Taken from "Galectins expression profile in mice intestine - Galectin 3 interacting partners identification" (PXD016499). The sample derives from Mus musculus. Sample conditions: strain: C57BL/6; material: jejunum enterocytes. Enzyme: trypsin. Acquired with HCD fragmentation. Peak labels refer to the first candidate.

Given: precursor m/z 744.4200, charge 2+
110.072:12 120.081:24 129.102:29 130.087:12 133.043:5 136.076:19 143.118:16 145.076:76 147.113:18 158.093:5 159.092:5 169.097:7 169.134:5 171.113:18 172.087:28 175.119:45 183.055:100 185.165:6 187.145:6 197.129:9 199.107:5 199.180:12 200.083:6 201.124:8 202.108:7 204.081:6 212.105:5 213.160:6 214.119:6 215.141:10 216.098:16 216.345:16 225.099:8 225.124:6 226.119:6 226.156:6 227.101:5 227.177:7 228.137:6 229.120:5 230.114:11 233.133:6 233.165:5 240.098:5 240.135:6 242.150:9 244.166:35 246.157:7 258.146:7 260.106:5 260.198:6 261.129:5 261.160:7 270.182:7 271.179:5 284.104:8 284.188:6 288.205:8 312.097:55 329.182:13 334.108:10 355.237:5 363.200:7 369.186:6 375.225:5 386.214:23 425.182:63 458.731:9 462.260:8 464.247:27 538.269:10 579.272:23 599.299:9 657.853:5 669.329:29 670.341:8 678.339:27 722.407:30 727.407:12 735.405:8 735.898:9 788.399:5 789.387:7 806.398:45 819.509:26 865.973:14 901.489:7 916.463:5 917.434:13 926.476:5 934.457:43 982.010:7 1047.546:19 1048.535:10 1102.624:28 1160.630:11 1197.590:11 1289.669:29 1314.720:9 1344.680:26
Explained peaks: y1 = 175.119, y2 = 288.205, y7 = 819.509, y10 = 1102.624, b2 = 230.114, b3 = 386.214, b6 = 669.329, y1-NH3 = 158.093, y2-NH3 = 271.179, b2-H2O = 212.105, b3-NH3 = 369.186, immonium F = 120.081
Peptide call: TQRPADVIFATIR
Chance of being right: 90%
Not ruled out: none close
Mass error: -0.1 ppm
Matched intensity: 15%
Bonds covered: 5 of 12
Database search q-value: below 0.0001
Protein: DNA replication licensing factor MCM7 (Mcm7, Q61881)
Neutral mass: 1486.825 Da